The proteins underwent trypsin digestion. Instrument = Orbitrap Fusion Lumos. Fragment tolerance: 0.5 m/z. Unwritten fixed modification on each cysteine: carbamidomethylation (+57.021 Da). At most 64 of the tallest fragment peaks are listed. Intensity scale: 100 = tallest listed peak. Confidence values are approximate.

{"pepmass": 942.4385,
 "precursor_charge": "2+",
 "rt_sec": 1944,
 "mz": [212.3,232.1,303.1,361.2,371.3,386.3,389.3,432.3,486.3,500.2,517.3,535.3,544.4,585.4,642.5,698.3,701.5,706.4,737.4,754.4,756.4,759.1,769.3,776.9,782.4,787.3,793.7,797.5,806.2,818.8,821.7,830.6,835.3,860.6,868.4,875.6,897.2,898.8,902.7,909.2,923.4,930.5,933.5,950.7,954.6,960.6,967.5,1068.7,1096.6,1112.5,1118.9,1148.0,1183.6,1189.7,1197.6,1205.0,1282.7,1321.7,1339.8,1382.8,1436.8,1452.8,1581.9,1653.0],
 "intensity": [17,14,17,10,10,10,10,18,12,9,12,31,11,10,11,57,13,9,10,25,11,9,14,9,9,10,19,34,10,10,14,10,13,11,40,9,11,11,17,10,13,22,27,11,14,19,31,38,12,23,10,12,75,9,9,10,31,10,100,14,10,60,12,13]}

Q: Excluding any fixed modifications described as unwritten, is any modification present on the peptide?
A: No, none to report.

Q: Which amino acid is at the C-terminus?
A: The residue is lysine (K).

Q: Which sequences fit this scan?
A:
- ACAELGVDTVAVYSDADK | 0.99

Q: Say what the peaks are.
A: b2+ at 232.1; b3+ at 303.1; b4+ at 432.3; a5+ or y5-H2O+ at 517.3; y5+ at 535.3; y6+ at 698.3; b7+ at 701.5; y7+ at 797.5; y8+ at 868.4; prec-H2O++ at 933.5; y9+ at 967.5; y10+ at 1068.7; y11+ at 1183.6; y12+ at 1282.7; a13+ or y13-H2O+ at 1321.7; y13+ at 1339.8; b14+ at 1436.8; y14+ at 1452.8; y15+ at 1581.9; y16+ at 1653.0

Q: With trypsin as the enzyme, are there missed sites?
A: Count: 0.

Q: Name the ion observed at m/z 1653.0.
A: The annotation at m/z 1653.0 is y16+, which stands for the last 16 residues (AELGVDTVAVYSDADK), charge 1+.

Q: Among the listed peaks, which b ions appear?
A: b2, b3, b4, b7 and b14.